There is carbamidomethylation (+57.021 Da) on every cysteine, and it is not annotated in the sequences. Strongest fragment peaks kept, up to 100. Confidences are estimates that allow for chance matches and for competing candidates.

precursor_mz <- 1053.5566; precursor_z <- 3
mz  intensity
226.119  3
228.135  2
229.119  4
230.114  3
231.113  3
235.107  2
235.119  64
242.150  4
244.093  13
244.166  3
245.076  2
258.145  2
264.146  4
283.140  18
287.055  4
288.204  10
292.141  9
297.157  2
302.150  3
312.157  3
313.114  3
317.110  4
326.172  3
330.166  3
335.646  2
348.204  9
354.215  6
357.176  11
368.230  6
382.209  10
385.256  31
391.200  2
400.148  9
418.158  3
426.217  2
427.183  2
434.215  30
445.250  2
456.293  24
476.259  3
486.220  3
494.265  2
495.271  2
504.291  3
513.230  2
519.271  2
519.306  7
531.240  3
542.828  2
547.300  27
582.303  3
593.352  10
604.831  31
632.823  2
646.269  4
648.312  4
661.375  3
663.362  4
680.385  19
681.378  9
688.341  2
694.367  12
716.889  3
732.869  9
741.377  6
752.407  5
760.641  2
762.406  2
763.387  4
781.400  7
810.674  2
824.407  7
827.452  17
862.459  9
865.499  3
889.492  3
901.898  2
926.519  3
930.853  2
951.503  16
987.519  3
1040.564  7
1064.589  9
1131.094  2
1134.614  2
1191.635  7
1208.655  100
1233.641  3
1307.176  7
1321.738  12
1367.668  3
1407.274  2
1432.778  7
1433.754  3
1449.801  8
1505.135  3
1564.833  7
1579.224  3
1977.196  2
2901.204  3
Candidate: (+43.01)-GVPHLFSVALSDNTLDQLPANVFSHAPLR
Confidence: 0.90
Mods: carbamylation on the N-terminus
Molecular formula: C142H220N40O42
Calculated monoisotopic mass: 3157.6309 Da
Share of listed intensity explained: 77%
Stretches of unproven order: G1-P3, V8-A9, S11-T14, P19-A20, L28-R29
What each peak is: 229.119 = int LD | 235.107 = int FS | 235.119 = int PH | 242.150 = int QL | 244.093 = int DQ | 258.145 = int SVA | 283.140 = int PAN | 288.204 = y2 | 297.157 = b3 | 312.157 = int TLD-H2O | 317.110 = int SDN | 330.166 = int TLD | 348.204 = int PHL | 357.176 = int LDQ | 368.230 = y3-NH3 | 382.209 = int PANV | 385.256 = y3 | 391.200 = b7 2+ | 418.158 = int SDNT | 434.215 = b4 | 456.293 = y4 | 476.259 = b9 2+ | 495.271 = int PHLF | 519.306 = a5 | 547.300 = b5 | 582.303 = int PHLFS | 593.352 = y5 | 604.831 = y11 2+ | 661.375 = y12 2+ | 663.362 = y6-NH3 | 680.385 = y6 | 694.367 = b6 | 716.889 = y13-NH3 2+ | 741.377 = b14 2+ | 763.387 = b7-H2O | 781.400 = b7 | 827.452 = y7 | 862.459 = b8-H2O | 926.519 = y8 | 951.503 = b9 | 1040.564 = y9 | 1064.589 = b10 | 1131.094 = y21-H2O 2+ | 1191.635 = y11-NH3 | 1208.655 = y11 | 1321.738 = y12 | 1432.778 = y13-NH3 | 1449.801 = y13 | 1564.833 = y14

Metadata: Peptides were produced with trypsin as the protease. Instrument: Q Exactive; fragmentation: HCD.